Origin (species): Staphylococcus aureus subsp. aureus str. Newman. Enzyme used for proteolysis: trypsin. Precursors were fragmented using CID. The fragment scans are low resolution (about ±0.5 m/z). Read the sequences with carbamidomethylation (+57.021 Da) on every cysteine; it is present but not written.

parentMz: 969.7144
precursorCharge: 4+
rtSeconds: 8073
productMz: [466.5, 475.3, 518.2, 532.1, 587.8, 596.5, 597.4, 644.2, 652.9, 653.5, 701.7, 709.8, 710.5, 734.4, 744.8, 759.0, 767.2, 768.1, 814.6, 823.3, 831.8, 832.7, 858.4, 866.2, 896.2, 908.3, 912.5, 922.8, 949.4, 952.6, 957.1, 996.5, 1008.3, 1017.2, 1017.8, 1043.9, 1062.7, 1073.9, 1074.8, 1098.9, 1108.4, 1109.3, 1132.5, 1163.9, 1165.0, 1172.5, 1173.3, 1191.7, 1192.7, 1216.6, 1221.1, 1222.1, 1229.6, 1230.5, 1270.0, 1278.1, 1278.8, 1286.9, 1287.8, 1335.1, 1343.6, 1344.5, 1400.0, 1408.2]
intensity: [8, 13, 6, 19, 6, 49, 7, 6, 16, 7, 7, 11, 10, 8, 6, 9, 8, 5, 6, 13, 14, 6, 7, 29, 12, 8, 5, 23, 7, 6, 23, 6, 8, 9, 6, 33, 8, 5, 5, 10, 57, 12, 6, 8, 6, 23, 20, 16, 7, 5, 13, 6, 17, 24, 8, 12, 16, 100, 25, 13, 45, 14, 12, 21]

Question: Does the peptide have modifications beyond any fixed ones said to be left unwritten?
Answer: Yes. To report: a heavy SILAC label on R31 and a heavy SILAC label on K32.

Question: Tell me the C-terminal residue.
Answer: K, lysine.

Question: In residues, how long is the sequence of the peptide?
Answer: 32 amino acid residues.

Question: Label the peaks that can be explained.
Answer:
y8+	996.5
y12++	759.0
y14++ +TL	866.2
y17++ +ELL	1043.9
y18++ +E	1108.4
y20++ +NE	1229.6
y21++ +N	1286.9
y22++ +I	1343.6
y23++ +E	1408.2
y28+++	1132.5
b6+	734.4
b8+ +SQ	949.4
b8++	475.3
b9++ +L	532.1
b10++ +E	596.5
b11++ +I	652.9
b12++ +N	709.8
b17++	1017.2
b15++ or y22+++	896.2

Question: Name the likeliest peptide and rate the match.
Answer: TEHNHDSQLEINNEEELLTLFDEEGNEVLYR[Label:13C(6)15N(4)]K[Label:13C(6)15N(2)]
Match probability: 99%

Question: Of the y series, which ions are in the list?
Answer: y8, y12, y14, y17, y18, y20, y21, y22, y23 and y28.

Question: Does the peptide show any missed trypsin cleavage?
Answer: No site was missed.

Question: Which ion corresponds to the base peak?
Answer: Ion y21++ is the peak at m/z 1286.9: the last 21 residues (NNEEELLTLFDEEGNEVLYRK), charge 2+.